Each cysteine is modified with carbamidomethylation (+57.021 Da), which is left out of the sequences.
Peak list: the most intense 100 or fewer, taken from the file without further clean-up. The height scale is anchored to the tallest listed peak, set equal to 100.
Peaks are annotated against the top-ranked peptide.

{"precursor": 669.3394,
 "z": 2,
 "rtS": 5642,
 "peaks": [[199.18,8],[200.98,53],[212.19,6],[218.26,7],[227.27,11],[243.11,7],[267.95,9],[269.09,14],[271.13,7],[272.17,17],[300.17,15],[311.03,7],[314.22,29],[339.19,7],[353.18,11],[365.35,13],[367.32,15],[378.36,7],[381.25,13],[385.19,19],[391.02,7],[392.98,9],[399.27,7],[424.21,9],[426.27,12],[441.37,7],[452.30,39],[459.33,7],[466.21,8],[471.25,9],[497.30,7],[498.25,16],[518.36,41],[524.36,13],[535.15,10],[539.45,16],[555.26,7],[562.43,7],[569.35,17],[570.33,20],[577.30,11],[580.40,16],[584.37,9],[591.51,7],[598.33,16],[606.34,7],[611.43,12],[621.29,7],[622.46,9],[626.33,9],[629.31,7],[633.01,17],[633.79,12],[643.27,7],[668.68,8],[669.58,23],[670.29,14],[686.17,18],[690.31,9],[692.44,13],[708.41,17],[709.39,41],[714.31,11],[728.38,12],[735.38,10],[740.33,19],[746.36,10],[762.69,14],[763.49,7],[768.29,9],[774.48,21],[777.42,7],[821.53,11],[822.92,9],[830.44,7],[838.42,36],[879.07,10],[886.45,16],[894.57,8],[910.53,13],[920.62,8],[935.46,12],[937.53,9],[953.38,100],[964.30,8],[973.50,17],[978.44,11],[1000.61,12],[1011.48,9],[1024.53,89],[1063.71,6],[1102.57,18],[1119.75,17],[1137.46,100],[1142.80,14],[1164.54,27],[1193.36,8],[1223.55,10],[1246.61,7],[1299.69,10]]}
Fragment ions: 200.98 [b2] | 218.26 [y2] | 314.22 [b3] | 365.35 [y3] | 367.32 [b4-H2O] | 385.19 [b4] | 452.30 [y4] | 562.43 [y5-H2O] | 569.35 [y10++] | 580.40 [y5] | 629.31 [b6] | 709.39 [y6] | 740.33 [b7-H2O] | 838.42 [y7] | 886.45 [b8] | 935.46 [y8-H2O] | 953.38 [y8] | 973.50 [b9] | 1024.53 [y9] | 1102.57 [b10-H2O] | 1137.46 [y10]
Best match: TVLADEEQSFAK
Probability: 0.99
Modified residues: none | Chemical formula: C58H92N14O22 | Calculated mass: 1336.6511 Da | Error: +9.9 ppm | Matched intensity: 43% | Bonds covered: 9 of 11 | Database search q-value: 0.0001 | Protein's organism: Leishmania donovani | Measured neutral mass: 1336.664 Da

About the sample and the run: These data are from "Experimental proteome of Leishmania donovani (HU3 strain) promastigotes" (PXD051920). organism=Leishmania donovani. Deep proteome profiling of Leishmania donovani HU3 promastigotes used for proteogenomic re-annotation of the genome, including new protein-coding genes, N-terminal extensions and post-translational modifications. A single cultured sample was digested by different procedures (S-Trap or in-gel, trypsin or chymotrypsin) and analysed by LC-MS/MS; there are no experimental groups. The sample: strain: HU3; material: promastigote cells; time: mid-logarithmic growth phase; medium: RPMI with 10% fetal bovine serum and hemin. Protease: trypsin. The instrument was LTQ Orbitrap Velos. Fragment masses are of low resolution, good to about 0.5 m/z.